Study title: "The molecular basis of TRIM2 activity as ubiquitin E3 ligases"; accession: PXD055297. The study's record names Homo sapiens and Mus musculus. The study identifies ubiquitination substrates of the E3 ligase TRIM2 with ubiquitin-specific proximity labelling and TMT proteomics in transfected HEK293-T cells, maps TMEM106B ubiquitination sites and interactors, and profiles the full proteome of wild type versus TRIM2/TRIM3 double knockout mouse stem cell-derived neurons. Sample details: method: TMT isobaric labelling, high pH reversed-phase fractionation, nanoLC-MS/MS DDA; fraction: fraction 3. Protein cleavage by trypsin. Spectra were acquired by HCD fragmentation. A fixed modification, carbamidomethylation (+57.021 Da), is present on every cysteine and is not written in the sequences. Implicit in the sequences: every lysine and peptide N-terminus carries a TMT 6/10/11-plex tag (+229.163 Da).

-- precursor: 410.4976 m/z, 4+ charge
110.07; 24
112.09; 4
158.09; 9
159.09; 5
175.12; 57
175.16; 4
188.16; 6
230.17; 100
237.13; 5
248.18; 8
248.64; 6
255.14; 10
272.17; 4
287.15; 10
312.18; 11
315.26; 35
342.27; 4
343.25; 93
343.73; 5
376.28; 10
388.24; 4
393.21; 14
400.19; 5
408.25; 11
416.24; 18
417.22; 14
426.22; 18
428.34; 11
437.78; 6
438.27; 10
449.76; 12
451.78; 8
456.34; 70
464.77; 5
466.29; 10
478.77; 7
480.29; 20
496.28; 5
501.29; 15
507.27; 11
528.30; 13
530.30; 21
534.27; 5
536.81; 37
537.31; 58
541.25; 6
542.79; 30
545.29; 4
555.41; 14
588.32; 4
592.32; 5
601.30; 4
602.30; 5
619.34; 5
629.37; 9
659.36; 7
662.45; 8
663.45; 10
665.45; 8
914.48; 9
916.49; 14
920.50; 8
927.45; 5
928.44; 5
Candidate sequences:
1. IIVADKDNHR (prob. 0.99)
Mods: only the fixed ones
Molecular formula: C66[13C]8H125N19[15N]2O20
Calculated monoisotopic mass: 1637.9619 Da
Matched intensity: 54%
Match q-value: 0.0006
Observed mass: 1637.961 Da
Fragment annotation: imm(H) at 110.07, imm(R-NH3) at 112.09, y1-NH3 at 158.09, y1 at 175.12, tag ion at 230.17, y2 at 312.18, a1 at 315.26, b1 at 343.25, y3 at 426.22, a2 at 428.34, y5++ at 449.76, b2 at 456.34, y6++ at 507.27, y7-NH3++ at 534.27, y4 at 541.25, y7++ at 542.79, b3 at 555.41, internal DKD at 588.32, y8++ at 592.32, internal ADKD at 659.36